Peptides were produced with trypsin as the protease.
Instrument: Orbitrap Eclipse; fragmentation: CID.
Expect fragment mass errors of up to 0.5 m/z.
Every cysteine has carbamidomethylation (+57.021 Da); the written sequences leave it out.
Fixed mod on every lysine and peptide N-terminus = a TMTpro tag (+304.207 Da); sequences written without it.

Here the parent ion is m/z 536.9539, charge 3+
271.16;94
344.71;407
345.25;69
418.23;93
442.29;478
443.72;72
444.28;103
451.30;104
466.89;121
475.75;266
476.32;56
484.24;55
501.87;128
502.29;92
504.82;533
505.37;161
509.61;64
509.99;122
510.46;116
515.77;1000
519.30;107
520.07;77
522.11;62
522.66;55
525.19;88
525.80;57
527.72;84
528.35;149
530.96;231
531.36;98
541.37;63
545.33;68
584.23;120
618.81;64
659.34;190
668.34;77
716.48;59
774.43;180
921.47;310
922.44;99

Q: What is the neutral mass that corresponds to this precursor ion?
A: By the relation M = (m/z − 1.00728) × 3, M is 1607.840 Da.

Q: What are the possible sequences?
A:
  HVM(+15.99)FDNTAVVR (prob. 99%)

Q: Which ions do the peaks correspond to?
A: 444.28 -> y4; 545.33 -> y5; 659.34 -> y6; 774.43 -> y7; 921.47 -> y8; 584.23 -> y10^2+; 442.29 -> b1; 541.37 -> b2; 271.16 -> b2^2+; 344.71 -> b3^2+; 418.23 -> b4^2+; 475.75 -> b5^2+; 618.81 -> b8^2+; 668.34 -> b9^2+; 528.35 -> y5-NH3; 525.80 -> y9-H2O^2+; 466.89 -> b5-H2O^2+; 530.96 -> p-H2O^3+; 922.44 -> y8 13C